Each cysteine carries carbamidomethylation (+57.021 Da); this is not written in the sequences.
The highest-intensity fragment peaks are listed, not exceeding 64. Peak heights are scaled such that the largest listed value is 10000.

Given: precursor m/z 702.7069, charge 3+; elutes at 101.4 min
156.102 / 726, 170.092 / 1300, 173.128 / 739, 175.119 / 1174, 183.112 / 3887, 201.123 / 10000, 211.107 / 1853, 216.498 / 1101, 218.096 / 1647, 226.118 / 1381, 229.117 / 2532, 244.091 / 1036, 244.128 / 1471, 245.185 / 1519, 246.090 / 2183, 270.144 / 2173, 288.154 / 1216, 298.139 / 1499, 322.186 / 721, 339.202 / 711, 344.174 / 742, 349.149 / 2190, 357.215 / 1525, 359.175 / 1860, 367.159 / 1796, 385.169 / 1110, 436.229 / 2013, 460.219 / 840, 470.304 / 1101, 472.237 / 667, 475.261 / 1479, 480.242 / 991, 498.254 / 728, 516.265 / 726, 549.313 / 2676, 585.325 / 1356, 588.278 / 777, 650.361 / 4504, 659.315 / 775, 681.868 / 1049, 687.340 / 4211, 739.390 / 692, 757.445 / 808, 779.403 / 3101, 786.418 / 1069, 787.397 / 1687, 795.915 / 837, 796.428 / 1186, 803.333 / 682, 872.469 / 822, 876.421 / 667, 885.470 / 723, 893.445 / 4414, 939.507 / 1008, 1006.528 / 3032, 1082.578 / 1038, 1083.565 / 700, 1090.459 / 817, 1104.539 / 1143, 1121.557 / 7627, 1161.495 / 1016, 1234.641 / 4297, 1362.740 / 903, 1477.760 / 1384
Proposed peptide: EVSSILDKIDLNETINFR (prob. 0.99)
Elemental formula: C92H152N24O32; Precursor mass error: -0.7 ppm; Matched intensity: 60%; Precursor neutral mass: 2105.099 Da
Ion assignments: 175.119 [y1]; 201.123 [a2]; 211.107 [b2-H2O]; 229.117 [b2]; 244.091 [NE internal]; 244.128 [DK internal]; 288.154 [a3]; 298.139 [b3-H2O]; 322.186 [y2]; 357.215 [LDK internal]; 385.169 [b4-H2O]; 436.229 [y3]; 472.237 [DKID internal]; 498.254 [b5-H2O]; 516.265 [b5]; 549.313 [y4]; 650.361 [y5]; 681.868 [y11++]; 739.390 [y12++]; 779.403 [y6]; 872.469 [b8]; 876.421 [y7-NH3]; 893.445 [y7]; 939.507 [y16++]; 1006.528 [y8]; 1082.578 [b10-H2O]; 1083.565 [b10-NH3]; 1104.539 [y9-NH3]; 1121.557 [y9]; 1234.641 [y10]; 1362.740 [y11]; 1477.760 [y12]

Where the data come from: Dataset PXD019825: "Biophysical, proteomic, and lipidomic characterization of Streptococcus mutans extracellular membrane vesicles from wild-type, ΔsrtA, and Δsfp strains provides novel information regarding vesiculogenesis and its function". The analysed material came from Streptococcus mutans serotype C. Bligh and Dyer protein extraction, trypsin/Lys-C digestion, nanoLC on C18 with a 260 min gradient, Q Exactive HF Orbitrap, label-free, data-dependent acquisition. The sample: material: cytoplasmic membrane; medium: Terleckyj defined medium; genotype: wild type. The protease used was trypsin. The experiment used Q Exactive HF as its mass spectrometer.